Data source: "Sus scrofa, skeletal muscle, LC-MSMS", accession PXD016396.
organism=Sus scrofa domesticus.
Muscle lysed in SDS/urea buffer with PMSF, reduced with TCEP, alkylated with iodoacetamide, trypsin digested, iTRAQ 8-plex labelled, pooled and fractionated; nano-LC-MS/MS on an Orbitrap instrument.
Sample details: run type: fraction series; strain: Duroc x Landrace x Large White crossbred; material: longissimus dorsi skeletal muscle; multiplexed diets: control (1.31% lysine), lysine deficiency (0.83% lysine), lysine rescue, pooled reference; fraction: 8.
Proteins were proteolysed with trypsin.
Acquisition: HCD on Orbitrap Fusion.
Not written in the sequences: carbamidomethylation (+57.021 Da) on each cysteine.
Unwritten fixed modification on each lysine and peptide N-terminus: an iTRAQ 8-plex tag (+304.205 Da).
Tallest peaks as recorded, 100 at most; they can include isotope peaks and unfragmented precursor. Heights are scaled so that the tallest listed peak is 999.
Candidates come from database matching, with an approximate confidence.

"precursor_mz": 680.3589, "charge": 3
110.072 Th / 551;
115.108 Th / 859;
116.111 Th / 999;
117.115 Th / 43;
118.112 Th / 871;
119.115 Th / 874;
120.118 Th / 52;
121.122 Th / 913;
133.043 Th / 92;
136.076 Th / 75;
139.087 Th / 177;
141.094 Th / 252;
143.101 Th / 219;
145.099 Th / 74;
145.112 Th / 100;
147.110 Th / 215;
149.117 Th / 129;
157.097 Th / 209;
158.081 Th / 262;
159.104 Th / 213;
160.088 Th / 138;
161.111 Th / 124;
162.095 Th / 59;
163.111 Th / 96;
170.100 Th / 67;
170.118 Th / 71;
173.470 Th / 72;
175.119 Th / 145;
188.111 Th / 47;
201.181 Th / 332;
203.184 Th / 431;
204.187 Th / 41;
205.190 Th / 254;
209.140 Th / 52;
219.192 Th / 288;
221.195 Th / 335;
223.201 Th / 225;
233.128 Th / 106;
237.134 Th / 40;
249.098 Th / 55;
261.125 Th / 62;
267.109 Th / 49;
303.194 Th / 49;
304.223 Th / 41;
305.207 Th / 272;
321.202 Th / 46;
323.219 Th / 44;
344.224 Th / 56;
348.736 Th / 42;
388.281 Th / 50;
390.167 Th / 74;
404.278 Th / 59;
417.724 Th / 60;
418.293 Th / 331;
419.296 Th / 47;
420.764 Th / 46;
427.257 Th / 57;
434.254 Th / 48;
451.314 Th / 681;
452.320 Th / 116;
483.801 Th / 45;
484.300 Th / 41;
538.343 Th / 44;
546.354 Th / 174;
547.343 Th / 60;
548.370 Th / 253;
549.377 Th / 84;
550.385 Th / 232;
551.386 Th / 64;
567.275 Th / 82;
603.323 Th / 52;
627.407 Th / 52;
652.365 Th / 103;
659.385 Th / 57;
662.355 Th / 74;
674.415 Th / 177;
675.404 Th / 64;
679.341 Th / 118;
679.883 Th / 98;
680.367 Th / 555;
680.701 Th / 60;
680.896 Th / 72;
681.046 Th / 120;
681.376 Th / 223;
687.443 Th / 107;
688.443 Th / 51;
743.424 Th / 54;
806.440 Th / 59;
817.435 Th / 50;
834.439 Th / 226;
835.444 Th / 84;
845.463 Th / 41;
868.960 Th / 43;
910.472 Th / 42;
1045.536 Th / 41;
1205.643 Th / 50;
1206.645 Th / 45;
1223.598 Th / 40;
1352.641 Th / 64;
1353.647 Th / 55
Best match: LQQCPYEEHVK
Match confidence: very strong, 99%
Modified residues: only the fixed ones
Molecular formula: C76[13C]14H143N23[15N]2O26S
Precursor mass error: -10.7 ppm
Share of listed intensity explained: 53%
Cleavages seen: 8 of 10
Observed mass: 2038.055 Da
Termini: one end was not made by the enzyme
Order not fixed by the main ion series: P5-E7
Fragment ions:
116.111,reporter ion
121.122,reporter ion
119.115,reporter ion
118.112,reporter ion
115.108,reporter ion
451.314,y1+
680.367,precursor+++
110.072,imm H
418.293,b1+
550.385,y2+
834.439,b4+
674.415,b3+
546.354,b2+
452.320,y1+ iso1
687.443,y3+
133.043,imm C(cam)
835.444,b4+ iso1
136.076,imm Y
390.167,PYE internal
551.386,y2+ iso1
1352.641,b8+
680.701,precursor+++ iso1
344.224,y3++
1353.647,b8+ iso1
120.118,reporter ion
603.323,y7++
688.443,y3+ iso1
1205.643,y7+
419.296,b1+ iso1
1206.645,y7+ iso1
117.115,reporter ion
1223.598,b7+